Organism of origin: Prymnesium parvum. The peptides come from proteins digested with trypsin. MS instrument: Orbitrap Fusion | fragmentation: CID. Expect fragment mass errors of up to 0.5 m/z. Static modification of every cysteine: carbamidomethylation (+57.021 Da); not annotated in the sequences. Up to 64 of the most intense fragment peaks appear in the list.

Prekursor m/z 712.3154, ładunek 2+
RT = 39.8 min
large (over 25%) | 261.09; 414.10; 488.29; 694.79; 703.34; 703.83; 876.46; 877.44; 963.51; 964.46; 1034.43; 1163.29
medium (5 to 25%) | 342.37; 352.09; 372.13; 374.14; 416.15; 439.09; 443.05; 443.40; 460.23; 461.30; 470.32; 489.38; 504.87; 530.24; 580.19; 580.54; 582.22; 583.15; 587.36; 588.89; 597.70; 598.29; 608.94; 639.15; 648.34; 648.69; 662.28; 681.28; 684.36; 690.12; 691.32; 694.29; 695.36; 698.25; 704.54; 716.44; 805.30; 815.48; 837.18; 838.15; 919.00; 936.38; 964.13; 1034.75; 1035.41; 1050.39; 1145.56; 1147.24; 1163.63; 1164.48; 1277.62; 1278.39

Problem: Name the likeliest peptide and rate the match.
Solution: AGTCASCEVNLGGK
Reliability: confident

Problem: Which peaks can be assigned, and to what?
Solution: [(261.09, "y(3)"), (374.14, "y(4)"), (488.29, "y(5)"), (587.36, "y(6)"), (716.44, "y(7)"), (876.46, "y(8)"), (963.51, "y(9)"), (1034.43, "y(10)"), (597.70, "y(11)++"), (648.34, "y(12)++"), (461.30, "b(5)"), (837.18, "b(8)"), (936.38, "b(9)"), (1050.39, "b(10)"), (1163.63, "b(11)"), (470.32, "y(5)-H2O"), (698.25, "y(7)-H2O"), (588.89, "y(11)-H2O++"), (372.13, "b(4)-H2O"), (530.24, "b(6)-H2O"), (690.12, "b(7)-H2O"), (1145.56, "b(11)-H2O"), (703.34, "precursor-H2O++"), (489.38, "y(5) isotope"), (877.44, "y(8) isotope"), (1164.48, "b(11) isotope")]

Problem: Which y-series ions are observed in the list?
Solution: y3, y4, y5, y6, y7, y8, y9, y10, y11 and y12.

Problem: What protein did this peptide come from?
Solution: 2Fe-2S ferredoxin-type domain-containing protein (AB1Y20_021265, A0AB34JJM4), residues 59 to 72.

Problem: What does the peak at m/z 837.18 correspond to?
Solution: The ion b(8) gives the peak at m/z 837.18; it corresponds to the first 8 residues (AGTCASCE), charge 1+.

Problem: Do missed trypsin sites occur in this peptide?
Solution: None.